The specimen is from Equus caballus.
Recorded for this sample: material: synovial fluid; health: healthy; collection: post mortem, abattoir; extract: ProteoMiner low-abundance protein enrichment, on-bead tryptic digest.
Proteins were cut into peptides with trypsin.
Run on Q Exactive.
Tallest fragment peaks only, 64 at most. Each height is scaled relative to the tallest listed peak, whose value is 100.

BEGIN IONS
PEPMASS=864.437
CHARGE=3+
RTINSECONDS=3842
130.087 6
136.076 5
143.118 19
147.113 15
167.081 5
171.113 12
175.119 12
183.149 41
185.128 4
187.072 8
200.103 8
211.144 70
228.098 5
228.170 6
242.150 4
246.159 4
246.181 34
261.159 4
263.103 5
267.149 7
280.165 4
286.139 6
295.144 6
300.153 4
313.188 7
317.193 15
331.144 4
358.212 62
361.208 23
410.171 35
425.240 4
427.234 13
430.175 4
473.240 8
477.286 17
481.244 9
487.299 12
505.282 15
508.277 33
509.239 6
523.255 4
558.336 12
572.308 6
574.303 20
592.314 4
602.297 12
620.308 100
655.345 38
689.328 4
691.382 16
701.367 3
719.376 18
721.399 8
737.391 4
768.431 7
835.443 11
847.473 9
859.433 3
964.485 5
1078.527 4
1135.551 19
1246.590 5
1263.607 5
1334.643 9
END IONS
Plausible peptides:
1) AVSSAMAQLLGEVAQGNENYAGIAAR | almost certain, 99%
PTMs: none; Monoisotopic mass: 2590.2809 Da; Share of listed intensity explained: 21%; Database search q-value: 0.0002; Protein match: Talin 1 (TLN1, A0A9L0T6A2); Residues: 1097-1122; Neutral mass: 2590.289 Da; Residues whose order the peaks leave open: A1-V2, S3-L9, L10-V13, G22-I23
Ion assignments: 175.12 y1, 246.16 y2, 317.19 y3, 487.30 y5, 558.34 y6, 721.40 y7, 835.44 y8, 964.49 y9, 1078.53 y10, 1135.55 y11, 1263.61 y12, 1334.64 y13, 171.11 b2, 859.43 b9, 1246.59 y12-NH3, 143.12 a2, 242.15 internal-AGI, 286.14 internal-GEV, 300.15 internal-LGE, 313.19 internal-AQL, 331.14 internal-MAQ, 136.08 Y immonium